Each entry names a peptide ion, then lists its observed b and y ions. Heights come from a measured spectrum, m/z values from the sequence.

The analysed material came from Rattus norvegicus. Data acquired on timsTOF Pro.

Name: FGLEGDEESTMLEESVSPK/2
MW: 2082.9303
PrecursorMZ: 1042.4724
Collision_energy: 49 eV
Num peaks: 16
331.198 59 y3
430.266 78 y4
447.224 51 b4
504.245 12 b5
517.298 100 y5
619.272 57 b6
646.341 45 y6
748.315 61 b7
775.383 21 y7
877.357 59 b8
888.467 80 y8
1019.508 9 y9
1120.555 35 y10
1207.588 61 y11
1336.630 44 y12
1465.673 10 y13

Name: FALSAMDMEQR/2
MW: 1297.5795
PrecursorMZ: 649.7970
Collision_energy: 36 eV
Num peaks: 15
219.113 41 b2
303.178 17 y2
332.197 30 b3
419.229 34 b4
432.220 22 y3
490.266 38 b5
563.261 41 y4
621.307 48 b6
678.288 44 y5
736.333 20 b7
809.328 98 y6
880.365 100 y7
967.397 86 y8
1080.481 28 y9
1151.518 18 y10

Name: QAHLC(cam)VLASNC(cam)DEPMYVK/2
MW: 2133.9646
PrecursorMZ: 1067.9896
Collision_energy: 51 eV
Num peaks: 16
337.162 48 b3
409.245 100 y3
450.246 87 b4
610.277 35 b5
637.338 51 y5
709.345 43 b6
766.380 52 y6
822.429 35 b7
881.407 45 y7
893.466 33 b8
980.498 19 b9
1041.438 28 y8
1155.481 36 y9
1242.513 49 y10
1369.599 38 b12
1498.641 35 b13

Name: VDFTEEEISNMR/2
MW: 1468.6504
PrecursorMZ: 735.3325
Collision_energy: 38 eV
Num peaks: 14
306.159 30 y2
362.171 47 b3
420.202 15 y3
507.234 100 y4
592.261 30 b5
620.318 39 y5
749.361 31 y6
850.346 23 b7
878.404 60 y7
1007.446 54 y8
1108.494 28 y9
1255.562 21 y10
1295.546 19 b11
1370.589 26 y11

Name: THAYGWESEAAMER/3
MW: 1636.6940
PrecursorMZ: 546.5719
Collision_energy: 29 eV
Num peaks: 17
239.114 81 b2
289.142 49 y5²⁺
310.151 52 b3
358.661 59 b6²⁺
435.202 45 y3
466.698 84 b8²⁺
506.239 52 y4
530.236 19 b5
531.220 59 b9²⁺
577.276 100 y5
706.319 21 y6
716.315 66 b6
793.351 72 y7
845.358 34 b7
922.393 50 y8
932.390 28 b8
1061.432 40 b9

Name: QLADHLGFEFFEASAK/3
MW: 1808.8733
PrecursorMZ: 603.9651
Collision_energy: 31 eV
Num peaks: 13
242.150 80 b2
464.724 100 y8²⁺
505.262 49 y5
652.330 47 y6
653.317 62 b11²⁺
784.873 75 y14²⁺
799.398 51 y7
841.415 46 y15²⁺
882.447 43 b8
928.441 14 y8
1075.510 17 y9
1132.531 35 y10
1245.615 28 y11

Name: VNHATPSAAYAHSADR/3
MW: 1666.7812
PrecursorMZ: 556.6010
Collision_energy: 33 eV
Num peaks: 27
290.146 37 y2
328.659 34 y6²⁺
351.178 39 b3
361.183 18 y3
410.191 37 y7²⁺
422.215 18 b4
448.215 29 y4
481.228 29 y9²⁺
523.262 12 b5
524.744 29 y10²⁺
573.270 41 y11²⁺
585.274 62 y5
623.794 28 y12²⁺
656.311 100 y6
659.313 35 y13²⁺
707.347 16 b7
727.842 33 y14²⁺
747.342 4 b15²⁺
778.384 21 b8
819.374 26 y7
849.421 19 b9
890.411 17 y8
961.449 17 y9
1012.485 23 b10
1048.481 16 y10
1083.522 4 b11
1145.533 12 y11

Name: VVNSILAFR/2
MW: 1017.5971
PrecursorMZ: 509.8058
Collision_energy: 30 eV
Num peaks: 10
322.187 36 y2
393.224 30 y3
400.219 16 b4
506.309 39 y4
513.303 16 b5
619.393 32 y5
626.387 18 b6
706.425 57 y6
820.468 100 y7
919.536 34 y8

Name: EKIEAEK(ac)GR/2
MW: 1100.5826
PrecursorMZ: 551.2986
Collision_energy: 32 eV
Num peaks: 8
232.140 54 y2
402.246 43 y3
500.271 68 b4
531.289 45 y4
602.326 100 y5
700.351 44 b6
731.368 52 y6
844.452 68 y7

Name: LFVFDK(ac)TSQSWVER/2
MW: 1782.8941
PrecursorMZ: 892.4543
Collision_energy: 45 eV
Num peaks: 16
261.160 55 b2
304.162 59 y2
360.228 67 b3
403.230 19 y3
589.309 51 y4
622.324 37 b5
676.341 69 y5
792.429 45 b6
804.400 51 y6
891.432 36 y7
893.477 48 b7
992.480 100 y8
1162.585 44 y9
1277.612 21 y10
1381.679 7 b11
1424.680 56 y11

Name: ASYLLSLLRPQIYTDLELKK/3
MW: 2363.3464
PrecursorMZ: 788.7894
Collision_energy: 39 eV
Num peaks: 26
275.208 15 y2
322.140 20 b3
388.292 21 y3
435.224 21 b4
509.308 20 b9²⁺
517.334 28 y4
548.308 30 b5
625.853 23 y10²⁺
630.419 14 y5
635.340 17 b6
674.380 30 y11²⁺
678.406 13 b12²⁺
745.445 8 y6
752.430 28 y12²⁺
808.972 52 y13²⁺
846.493 19 y7
861.508 13 b8
865.514 20 y14²⁺
909.030 15 y15²⁺
965.572 100 y16²⁺
1009.556 3 y8
1017.609 15 b9
1022.114 25 y17²⁺
1045.580 10 b18²⁺
1103.646 34 y18²⁺
1347.752 6 y11

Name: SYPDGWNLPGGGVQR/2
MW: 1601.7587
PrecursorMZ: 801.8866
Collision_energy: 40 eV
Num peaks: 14
303.178 15 y2
516.289 15 y5
573.310 15 y6
670.363 100 y7
706.283 12 b6
783.447 24 y8
820.326 18 b7
897.490 11 y9
933.410 13 b8
1083.569 12 y10
1140.591 13 y11
1255.618 5 y12
1300.596 4 b13
1352.671 4 y13

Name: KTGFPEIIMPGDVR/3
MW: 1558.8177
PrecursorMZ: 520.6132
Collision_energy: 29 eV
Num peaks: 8
274.187 88 y2
389.214 30 y3
434.240 50 b4
543.289 62 y5
660.335 84 b6
674.329 60 y6
773.419 100 b7
886.503 59 b8

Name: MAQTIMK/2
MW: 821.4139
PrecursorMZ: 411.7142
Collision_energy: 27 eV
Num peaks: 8
278.153 11 y2
331.143 62 b3
391.237 48 y3
432.191 22 b4
492.285 30 y4
545.275 35 b5
620.344 60 y5
691.381 100 y6